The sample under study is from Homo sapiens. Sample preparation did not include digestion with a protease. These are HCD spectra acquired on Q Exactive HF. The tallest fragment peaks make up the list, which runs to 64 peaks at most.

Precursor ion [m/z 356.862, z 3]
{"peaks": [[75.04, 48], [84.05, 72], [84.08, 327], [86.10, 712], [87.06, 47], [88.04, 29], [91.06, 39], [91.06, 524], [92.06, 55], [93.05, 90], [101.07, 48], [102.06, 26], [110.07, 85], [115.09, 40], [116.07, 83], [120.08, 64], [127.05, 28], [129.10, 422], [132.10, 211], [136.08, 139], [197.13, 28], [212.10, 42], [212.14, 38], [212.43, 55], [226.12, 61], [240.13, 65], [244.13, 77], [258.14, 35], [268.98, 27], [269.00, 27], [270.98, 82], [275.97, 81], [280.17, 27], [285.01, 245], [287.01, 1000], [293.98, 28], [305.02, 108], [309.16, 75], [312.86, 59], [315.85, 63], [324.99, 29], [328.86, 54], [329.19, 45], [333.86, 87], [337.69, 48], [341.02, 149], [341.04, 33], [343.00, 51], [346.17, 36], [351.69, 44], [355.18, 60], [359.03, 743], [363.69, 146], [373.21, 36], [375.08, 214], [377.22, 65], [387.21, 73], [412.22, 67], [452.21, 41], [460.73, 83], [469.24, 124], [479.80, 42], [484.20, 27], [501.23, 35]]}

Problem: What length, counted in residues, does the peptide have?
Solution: 9 residues in total.

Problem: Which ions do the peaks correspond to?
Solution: y1 at 132.10, b2 at 258.14, b4 at 501.23, b6++ at 363.69, b7++ at 412.22, b8++ at 469.24, b2-H2O at 240.13, b4-NH3 at 484.20, b6-NH3++ at 355.18, b8-NH3++ at 460.73, int PPN at 309.16, E-H2O immonium at 84.05, K-NH3 immonium at 84.08, L/I immonium at 86.10, N immonium at 87.06, D immonium at 88.04, Q immonium at 101.07, E immonium at 102.06

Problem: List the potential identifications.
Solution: KEQDKPPNL (confidence 99%)

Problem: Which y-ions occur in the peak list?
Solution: y1.